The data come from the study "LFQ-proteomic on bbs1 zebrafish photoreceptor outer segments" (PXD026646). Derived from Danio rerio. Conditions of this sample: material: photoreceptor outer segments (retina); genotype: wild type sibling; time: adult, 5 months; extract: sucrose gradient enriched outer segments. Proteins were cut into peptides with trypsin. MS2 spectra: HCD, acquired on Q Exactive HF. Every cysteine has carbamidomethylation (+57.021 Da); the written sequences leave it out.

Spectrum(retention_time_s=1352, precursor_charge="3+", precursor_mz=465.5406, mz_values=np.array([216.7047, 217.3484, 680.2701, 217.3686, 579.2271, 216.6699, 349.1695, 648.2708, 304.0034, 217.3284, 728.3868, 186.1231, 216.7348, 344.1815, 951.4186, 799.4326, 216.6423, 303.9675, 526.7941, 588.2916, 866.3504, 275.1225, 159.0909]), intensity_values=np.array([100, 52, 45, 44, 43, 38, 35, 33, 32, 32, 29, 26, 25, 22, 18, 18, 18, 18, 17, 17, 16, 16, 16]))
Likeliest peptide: VGKDEWTDDSDK
Confidence in the match: 90%
Chemical formula: C58H87N15O25 | Calculated mass: 1393.5998 Da | Mass error: +0.2 ppm | Explained intensity: 26% | Backbone bonds with an ion: 5 of 11 | From protein: Sodium/potassium-transporting ATPase subunit beta (atp1b2b, Q90Z34) | Location: 200-211 | Neutral mass: 1393.600 Da | Order not shown by the fragments: G2-E5, S10-K12
What each peak is:
| m/z | ion |
|---|---|
| 349.1695 | y3 |
| 579.2271 | y5 |
| 680.2701 | y6 |
| 866.3504 | y7 |
| 648.2708 | y11++ |
| 159.0909 | W immonium |